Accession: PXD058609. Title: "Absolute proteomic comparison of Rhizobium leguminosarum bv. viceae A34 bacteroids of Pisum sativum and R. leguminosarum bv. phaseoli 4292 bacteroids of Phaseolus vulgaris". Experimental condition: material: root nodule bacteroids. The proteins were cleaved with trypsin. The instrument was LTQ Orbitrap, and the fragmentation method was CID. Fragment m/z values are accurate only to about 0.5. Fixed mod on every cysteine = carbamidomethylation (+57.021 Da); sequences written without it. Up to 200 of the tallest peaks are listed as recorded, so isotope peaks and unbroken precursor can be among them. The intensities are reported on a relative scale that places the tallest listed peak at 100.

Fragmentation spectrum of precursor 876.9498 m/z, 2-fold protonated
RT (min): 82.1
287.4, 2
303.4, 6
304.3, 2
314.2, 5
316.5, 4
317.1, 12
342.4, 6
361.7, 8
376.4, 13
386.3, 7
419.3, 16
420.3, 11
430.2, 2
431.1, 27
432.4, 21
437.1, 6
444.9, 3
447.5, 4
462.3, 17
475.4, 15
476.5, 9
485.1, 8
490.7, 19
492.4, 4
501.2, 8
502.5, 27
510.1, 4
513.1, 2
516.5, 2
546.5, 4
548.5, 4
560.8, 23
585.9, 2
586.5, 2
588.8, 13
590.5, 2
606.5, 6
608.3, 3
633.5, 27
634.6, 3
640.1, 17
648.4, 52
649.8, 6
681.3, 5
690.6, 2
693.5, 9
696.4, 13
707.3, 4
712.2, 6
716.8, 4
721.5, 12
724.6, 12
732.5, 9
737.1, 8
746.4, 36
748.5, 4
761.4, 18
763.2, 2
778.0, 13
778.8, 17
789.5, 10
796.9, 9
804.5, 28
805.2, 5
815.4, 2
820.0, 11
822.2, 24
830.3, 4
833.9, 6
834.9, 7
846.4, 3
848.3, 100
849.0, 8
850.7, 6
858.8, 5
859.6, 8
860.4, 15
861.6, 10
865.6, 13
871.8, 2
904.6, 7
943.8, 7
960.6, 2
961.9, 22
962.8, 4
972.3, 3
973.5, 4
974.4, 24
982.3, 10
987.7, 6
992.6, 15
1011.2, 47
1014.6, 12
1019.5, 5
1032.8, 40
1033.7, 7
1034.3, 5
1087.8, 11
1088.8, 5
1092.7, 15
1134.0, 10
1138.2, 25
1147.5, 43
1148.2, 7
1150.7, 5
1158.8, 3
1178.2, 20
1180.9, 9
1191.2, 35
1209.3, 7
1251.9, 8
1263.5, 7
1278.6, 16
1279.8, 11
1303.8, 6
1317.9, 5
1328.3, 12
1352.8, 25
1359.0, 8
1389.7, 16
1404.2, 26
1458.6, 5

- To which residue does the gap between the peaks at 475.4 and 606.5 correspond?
  Taking the difference yields 131.1, in agreement with methionine (M), residue mass 131.0.

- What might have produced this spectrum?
  FDVIMDALSITDERK
Match confidence: very strong, 99%

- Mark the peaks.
  848.3 y7
648.4 y5
1147.5 y10
1032.8 y9
974.4 b9-H2O
761.4 y6
640.1 y11++
1278.6 y11
992.6 b9
475.4 b4
696.4 y12++
721.5 b6
1014.6 y9-H2O
693.5 a6
1033.7 y9 iso1
606.5 b5
303.4 y2
1303.8 b12-H2O

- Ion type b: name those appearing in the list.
  b4, b5, b6 and b9.